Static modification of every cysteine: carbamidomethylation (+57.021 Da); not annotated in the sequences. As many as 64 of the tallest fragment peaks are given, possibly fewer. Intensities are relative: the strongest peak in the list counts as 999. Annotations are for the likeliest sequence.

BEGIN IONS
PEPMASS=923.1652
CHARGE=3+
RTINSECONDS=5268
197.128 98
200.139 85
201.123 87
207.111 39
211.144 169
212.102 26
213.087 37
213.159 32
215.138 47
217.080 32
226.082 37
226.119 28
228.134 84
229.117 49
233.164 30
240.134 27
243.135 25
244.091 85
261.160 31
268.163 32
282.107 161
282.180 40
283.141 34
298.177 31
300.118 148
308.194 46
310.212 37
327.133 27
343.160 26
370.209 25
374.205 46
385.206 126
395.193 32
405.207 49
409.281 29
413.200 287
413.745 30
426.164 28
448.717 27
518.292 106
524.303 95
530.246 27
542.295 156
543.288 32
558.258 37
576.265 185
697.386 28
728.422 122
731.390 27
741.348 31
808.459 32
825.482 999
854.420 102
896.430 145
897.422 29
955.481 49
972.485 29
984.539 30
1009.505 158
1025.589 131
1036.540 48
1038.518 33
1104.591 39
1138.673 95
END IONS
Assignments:
- 405.207: y_4
- 518.292: y_5
- 728.422: y_7
- 825.482: y_8
- 1025.589: y_10
- 1138.673: y_11
- 300.118: b_3
- 413.200: b_4
- 576.265: b_5
- 984.539: b_9
- 808.459: y_8-NH3
- 282.107: b_3-H2O
- 395.193: b_4-H2O
- 558.258: b_5-H2O
- 385.206: a_4
- 197.128: internal PV
- 200.139: internal IN-CO
- 201.123: internal TV
- 211.144: internal PL
- 213.159: internal VI
- 226.082: internal NE-H2O
- 228.134: internal IN
- 244.091: internal NE
- 298.177: internal SPL
- 308.194: internal LPP
- 310.212: internal PVI
- 374.205: internal PLY
- 409.281: internal PVIV
- 524.303: internal PVIVD
Best match: DSPLYPVIVDSNETVLSLPPIINGSK - 90%
Chemical formula: C125H203N29O41; Theoretical neutral mass: 2766.4691 Da; Intensity explained: 69%; Bond coverage: 10 of 25; Source protein: phenylalanine--tRNA ligase (PHATRDRAFT_27709, B7G0G3); Residues: 228-253

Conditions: Taxon: Phaeodactylum tricornutum. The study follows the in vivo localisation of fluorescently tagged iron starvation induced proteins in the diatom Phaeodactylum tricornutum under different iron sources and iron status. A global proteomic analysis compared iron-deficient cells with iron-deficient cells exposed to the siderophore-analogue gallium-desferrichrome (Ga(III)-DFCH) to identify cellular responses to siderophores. Peptides were generated by digestion with trypsin. The data come from Q Exactive Plus.